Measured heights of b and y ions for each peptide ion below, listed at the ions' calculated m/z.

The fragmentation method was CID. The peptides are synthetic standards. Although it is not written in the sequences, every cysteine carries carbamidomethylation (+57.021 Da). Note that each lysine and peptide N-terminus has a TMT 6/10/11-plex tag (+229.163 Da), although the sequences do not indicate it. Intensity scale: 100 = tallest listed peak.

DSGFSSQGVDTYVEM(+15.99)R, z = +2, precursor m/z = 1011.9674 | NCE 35
{345.20, 14.3} b1
{814.38, 42.8} y6
{938.44, 14.3} b7
{1094.53, 14.3} b9
{1209.56, 100.0} b10
{1701.78, 28.6} b14

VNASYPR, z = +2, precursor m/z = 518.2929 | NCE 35
{175.12, 15.0} y1
{272.17, 18.0} y2
{329.24, 30.0} b1
{435.24, 8.0} y3
{443.28, 24.0} b2
{522.27, 8.0} y4
{593.30, 16.0} y5
{601.35, 63.0} b4
{707.35, 72.0} y6
{764.41, 100.0} b5
{861.47, 14.0} b6

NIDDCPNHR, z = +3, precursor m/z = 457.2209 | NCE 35
{156.59, 2.0} y2++
{175.12, 9.0} y1
{213.61, 3.0} y3++
{262.14, 25.0} y4++
{312.18, 10.0} y2
{342.16, 74.0} y5++
{344.21, 40.0} b1
{399.67, 37.0} y6++
{426.22, 14.0} y3
{513.72, 1.0} y8++
{523.27, 100.0} y4
{572.32, 61.0} b3
{598.27, 7.0} b8++
{683.30, 5.0} y5
{687.35, 82.0} b4
{798.33, 3.0} y6
{847.38, 12.0} b5
{1058.48, 1.0} b7

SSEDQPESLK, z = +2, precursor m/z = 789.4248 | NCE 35
{317.20, 3.0} b1
{376.28, 13.0} y1
{404.23, 3.0} b2
{489.36, 5.0} y2
{533.28, 9.0} b3
{576.39, 22.0} y3
{648.30, 100.0} b4
{705.43, 5.0} y4
{776.36, 21.0} b5
{802.49, 30.0} y5
{873.42, 1.0} b6
{930.55, 36.0} y6
{1002.46, 12.0} b7
{1045.57, 9.0} y7
{1089.49, 4.0} b8
{1174.62, 4.0} y8
{1202.57, 6.0} b9
{1261.65, 4.0} y9